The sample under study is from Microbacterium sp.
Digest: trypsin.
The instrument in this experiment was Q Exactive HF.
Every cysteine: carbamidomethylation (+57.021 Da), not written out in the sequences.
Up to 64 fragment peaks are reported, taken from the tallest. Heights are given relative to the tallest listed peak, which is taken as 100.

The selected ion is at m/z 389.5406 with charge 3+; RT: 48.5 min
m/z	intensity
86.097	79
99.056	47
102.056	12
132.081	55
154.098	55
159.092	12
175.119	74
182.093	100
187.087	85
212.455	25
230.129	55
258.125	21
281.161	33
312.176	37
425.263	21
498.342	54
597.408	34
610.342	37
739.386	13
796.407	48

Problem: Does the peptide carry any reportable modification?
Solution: Negative.

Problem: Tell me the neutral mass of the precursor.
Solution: It is 1165.600 Da, since (m/z − 1.00728) × 3 gives that value.

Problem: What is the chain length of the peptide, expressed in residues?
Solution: Number of residues: 10.

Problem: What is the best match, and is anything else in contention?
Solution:
  AWIGENAIHR, very strong

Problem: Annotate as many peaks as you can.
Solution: 86.10: immonium L/I, 102.06: immonium E, 159.09: immonium W, 175.12: y1, 230.13: a2, 258.13: b2, 312.18: y2, 425.26: y3, 610.34: y5, 739.39: y6, 796.41: y7